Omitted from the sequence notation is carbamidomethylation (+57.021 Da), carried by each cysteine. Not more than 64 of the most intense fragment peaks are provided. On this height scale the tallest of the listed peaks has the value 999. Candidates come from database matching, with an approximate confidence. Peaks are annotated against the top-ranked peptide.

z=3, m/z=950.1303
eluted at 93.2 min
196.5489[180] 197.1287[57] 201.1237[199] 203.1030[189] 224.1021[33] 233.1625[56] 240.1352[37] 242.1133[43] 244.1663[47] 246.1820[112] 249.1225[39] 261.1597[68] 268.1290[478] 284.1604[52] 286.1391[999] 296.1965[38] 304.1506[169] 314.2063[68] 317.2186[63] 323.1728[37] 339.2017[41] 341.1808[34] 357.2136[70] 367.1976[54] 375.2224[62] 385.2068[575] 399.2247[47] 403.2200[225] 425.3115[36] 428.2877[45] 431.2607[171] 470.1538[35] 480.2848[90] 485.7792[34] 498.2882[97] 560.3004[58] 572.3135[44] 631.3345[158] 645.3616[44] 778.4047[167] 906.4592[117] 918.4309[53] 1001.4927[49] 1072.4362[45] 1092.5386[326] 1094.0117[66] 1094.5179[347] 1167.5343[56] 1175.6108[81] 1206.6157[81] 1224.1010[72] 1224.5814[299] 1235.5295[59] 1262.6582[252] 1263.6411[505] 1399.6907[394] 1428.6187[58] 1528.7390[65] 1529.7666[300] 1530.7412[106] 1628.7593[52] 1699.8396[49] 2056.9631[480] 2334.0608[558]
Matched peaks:
m/z 246.18: y2
m/z 317.22: y3
m/z 431.26: y4
m/z 560.30: y5
m/z 631.33: y6
m/z 778.40: y7
m/z 1092.54: y9
m/z 1262.66: y11
m/z 1399.69: y12
m/z 1528.74: y13
m/z 2056.96: y19
m/z 203.10: b2
m/z 304.15: b3
m/z 403.22: b4
m/z 906.46: b9
m/z 286.14: b3-H2O
m/z 385.21: b4-H2O
m/z 498.29: b5-H2O
m/z 645.36: b6-H2O
m/z 375.22: a4
m/z 201.12: int(TV)
m/z 233.16: int(LF-CO)
m/z 261.16: int(LF)
m/z 296.20: int(TVL-H2O)
m/z 314.21: int(TVL)
First choice: TTTVLFEGGEDAVEHGLWQFAENAVK
Estimated probability: 0.99
Modified residues: none
Formula: C128H190N32O42
Error: -0.9 ppm
Bonds covered: 15 of 25
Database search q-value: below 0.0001
Species: Sordaria macrospora
Measured neutral mass: 2847.369 Da
Order not shown by the fragments: L5-E7, E10-V13, G16-L17, W18-Q19, V25-K26

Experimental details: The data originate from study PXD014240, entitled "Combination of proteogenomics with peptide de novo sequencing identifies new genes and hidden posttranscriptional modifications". Organism: Sordaria macrospora. Experimental condition: strain: R19027 (wild type); genotype: wild type; genome: PRJNA391581; material: mycelium; time: 7 days; medium: BMM liquid medium; method: trypsin digestion, pH 8. The protease used was trypsin.